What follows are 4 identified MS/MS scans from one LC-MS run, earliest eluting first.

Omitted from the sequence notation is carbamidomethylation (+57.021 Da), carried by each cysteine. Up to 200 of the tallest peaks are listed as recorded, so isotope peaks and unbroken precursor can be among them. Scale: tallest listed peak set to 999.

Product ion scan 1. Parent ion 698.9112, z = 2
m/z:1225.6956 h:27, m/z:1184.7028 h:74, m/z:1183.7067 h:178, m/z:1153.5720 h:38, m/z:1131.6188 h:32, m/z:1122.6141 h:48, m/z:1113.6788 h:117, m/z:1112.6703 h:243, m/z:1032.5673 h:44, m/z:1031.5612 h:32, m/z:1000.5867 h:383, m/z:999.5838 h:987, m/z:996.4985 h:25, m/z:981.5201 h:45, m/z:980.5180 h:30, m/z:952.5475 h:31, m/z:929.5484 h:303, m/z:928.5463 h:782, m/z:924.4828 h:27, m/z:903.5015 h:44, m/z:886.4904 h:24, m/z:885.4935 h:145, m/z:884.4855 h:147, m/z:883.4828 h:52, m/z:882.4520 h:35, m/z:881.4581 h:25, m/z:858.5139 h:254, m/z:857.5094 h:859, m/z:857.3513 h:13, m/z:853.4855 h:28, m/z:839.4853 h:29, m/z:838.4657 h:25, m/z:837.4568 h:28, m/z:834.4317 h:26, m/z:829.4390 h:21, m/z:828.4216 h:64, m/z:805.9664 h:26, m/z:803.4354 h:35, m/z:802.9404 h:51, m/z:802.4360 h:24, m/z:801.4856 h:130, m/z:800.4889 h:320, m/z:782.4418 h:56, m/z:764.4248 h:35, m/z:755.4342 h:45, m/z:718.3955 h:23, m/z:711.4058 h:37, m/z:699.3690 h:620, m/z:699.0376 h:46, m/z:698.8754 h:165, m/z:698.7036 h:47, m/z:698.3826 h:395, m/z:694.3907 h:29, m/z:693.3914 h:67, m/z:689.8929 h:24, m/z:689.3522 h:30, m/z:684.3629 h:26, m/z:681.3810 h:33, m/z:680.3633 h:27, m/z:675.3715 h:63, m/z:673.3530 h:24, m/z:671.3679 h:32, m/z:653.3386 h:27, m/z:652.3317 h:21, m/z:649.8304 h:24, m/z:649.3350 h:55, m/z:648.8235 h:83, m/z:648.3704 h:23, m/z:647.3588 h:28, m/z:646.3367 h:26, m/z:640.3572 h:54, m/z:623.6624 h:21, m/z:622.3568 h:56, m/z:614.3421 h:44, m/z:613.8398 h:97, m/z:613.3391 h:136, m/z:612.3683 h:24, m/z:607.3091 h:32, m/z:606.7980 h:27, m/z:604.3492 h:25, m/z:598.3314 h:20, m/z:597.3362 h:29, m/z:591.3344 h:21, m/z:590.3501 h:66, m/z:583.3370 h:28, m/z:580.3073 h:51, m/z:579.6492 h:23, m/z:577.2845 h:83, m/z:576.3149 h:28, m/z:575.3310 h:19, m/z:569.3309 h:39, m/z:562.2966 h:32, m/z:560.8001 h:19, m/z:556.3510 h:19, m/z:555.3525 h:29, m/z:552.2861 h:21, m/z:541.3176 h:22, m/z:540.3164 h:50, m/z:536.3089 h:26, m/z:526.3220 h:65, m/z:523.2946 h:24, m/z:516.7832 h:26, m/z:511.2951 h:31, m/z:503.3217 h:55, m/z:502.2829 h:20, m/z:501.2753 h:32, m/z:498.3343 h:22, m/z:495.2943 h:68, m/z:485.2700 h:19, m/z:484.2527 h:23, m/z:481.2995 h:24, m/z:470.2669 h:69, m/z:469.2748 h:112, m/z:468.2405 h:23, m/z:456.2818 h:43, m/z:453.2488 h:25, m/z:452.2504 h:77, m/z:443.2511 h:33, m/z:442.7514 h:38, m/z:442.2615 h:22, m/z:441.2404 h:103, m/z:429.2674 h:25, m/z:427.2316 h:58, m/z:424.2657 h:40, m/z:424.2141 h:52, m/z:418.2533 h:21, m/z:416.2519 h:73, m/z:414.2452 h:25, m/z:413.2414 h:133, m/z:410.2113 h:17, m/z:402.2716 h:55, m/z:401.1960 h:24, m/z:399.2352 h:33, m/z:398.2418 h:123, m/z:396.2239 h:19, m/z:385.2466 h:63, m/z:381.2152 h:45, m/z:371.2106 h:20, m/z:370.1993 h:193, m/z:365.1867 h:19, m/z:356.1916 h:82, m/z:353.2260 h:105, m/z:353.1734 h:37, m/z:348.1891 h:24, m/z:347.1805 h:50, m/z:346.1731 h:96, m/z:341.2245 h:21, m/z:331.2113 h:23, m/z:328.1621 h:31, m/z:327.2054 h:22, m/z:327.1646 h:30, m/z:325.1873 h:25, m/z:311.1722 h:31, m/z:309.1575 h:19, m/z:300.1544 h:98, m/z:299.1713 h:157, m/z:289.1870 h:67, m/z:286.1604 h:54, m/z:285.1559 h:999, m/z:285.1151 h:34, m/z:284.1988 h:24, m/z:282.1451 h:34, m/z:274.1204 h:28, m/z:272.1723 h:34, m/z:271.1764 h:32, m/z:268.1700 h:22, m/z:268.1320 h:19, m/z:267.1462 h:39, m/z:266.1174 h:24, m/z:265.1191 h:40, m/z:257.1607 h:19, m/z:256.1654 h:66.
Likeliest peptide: VNALAAGPLSTIAAK
Certainty: 99%
Formula: C62H109N17O19
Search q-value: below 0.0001
Protein: Enoyl-[acyl-carrier-protein] reductase [NADH] (MXAN_6034, Q1CZK4)
Peaks accounted for: b3 (285.16), y11 (999.58), y9 (857.51), y10 (928.55), y11 isotope (1000.59), y8 (800.49), y10 isotope (929.55), y9 isotope (858.51), y12 (1112.67), y13 (1183.71), int(NAL) (299.17), y8 isotope (801.49), b4 (398.24), y12 isotope (1113.68), b5 (469.27), b5-NH3 (452.25), y13 isotope (1184.70), y3 (289.19), int(ALA) (256.17), y6 (590.35), y4-NH3 (385.25), y5 (503.32), y4 (402.27), b3 isotope (286.16), b7-NH3 (580.31), b6 (540.32), b4-NH3 (381.22), b3-H2O (267.15), y3-H2O (271.18), b7 (597.34), int(ALAA) (327.21), b6 isotope (541.32), b3-NH3 (268.13), a3 (257.16)

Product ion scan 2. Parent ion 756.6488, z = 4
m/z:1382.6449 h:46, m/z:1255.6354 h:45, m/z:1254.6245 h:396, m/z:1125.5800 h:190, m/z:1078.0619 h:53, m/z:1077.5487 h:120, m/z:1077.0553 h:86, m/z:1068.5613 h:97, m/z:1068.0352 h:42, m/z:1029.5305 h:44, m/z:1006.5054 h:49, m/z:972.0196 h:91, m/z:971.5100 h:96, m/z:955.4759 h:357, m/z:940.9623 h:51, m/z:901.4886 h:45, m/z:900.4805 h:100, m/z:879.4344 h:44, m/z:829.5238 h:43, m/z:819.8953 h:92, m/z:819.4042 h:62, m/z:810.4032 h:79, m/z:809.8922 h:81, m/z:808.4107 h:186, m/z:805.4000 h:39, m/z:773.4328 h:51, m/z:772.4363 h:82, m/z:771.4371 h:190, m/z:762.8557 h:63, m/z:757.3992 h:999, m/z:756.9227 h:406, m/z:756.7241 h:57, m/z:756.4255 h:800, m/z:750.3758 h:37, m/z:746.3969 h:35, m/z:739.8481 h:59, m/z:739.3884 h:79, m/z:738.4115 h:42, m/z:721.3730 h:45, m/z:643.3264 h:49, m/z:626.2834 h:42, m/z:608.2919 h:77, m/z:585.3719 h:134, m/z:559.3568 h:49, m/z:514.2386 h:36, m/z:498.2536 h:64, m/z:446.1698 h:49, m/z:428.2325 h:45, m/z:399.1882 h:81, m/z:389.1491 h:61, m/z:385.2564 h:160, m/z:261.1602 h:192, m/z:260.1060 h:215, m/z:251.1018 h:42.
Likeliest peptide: FLIPTAEVPVTNYHADEILEGESLPIR
Certainty: 90%
Formula: C138H215N33O43
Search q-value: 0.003
Protein: Serine--tRNA ligase (serS, Q1DAZ4)
Peaks accounted for: b23-H2O++ (1254.62), b2 (261.16), y7 (771.44), y3 (385.26), y5 (585.37), y19++ isotope (1077.55), y8 (900.48), y19++ (1077.06), y7 isotope (772.44), int(PTAE) (399.19), int(PTAEV) (498.25), y7 2nd isotope (773.43), b17-NH3++ (940.96), y8 isotope (901.49), y19-H2O++ (1068.04)
Likely interfering peptide: MQEGIFSLMQMAK/2 at m/z 757.36, with b2 (260.11), b3 (389.15), b4 (446.17), y5 (608.29), y6 (721.37), y7 (808.41), y8 (955.48), y9 (1068.56), y10 (1125.58)

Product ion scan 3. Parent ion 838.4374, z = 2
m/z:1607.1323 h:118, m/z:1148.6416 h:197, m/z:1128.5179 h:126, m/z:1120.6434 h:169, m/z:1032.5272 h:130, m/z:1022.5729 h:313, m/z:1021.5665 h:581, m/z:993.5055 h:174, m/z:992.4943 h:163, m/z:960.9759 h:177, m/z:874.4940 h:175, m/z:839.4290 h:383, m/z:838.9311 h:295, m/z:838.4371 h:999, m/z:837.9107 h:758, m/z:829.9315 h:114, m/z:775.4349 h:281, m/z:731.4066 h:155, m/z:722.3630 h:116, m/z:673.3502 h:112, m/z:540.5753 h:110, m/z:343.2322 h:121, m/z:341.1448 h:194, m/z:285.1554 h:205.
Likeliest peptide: AGSPDQVFVAVLESTR
Certainty: 90%
Formula: C73H118N20O25
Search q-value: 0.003
Protein: diguanylate cyclase (MXAN_3705, Q1D632)
Peaks accounted for: precursor++ (838.44), y9 (1021.57), y9 isotope (1022.57), y7 (775.43), int(PDQ) (341.14), y8 (874.49), y10 (1120.64), precursor-NH3++ (829.93), y12-H2O++ (673.35)

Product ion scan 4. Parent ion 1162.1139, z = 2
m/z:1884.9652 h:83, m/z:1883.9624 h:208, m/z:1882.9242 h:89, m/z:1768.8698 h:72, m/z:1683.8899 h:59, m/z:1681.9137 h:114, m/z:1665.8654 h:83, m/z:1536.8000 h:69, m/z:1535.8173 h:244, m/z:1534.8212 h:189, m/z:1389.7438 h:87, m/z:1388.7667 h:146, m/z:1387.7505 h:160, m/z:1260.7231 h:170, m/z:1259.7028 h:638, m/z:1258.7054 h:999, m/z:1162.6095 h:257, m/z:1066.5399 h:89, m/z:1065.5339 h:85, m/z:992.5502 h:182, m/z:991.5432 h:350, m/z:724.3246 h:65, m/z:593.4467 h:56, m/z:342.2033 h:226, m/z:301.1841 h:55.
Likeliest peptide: VELVGGSFFEPGLPSAEAYLLK
Certainty: 90%
Formula: C110H167N23O32
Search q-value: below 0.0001
Protein: O-methyltransferase family protein (MXAN_2296, Q1DA06)
Peaks accounted for: y12 (1258.71), y12 isotope (1259.70), y9 (991.54), y14 isotope (1535.82), b3 (342.20), y14 (1534.82), y9 isotope (992.55), y13 (1387.75), y15 (1681.91), y18 (1882.92), b10 isotope (1066.54), b10 (1065.53)

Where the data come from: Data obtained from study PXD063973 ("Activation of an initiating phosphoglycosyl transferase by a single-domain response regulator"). Organism: Myxococcus xanthus DK 1622. Recorded for this sample: strain: DK1622 background; material: cells. Enzyme used for proteolysis: trypsin. The mass spectrometer used was Orbitrap Exploris 480, with HCD as the fragmentation method.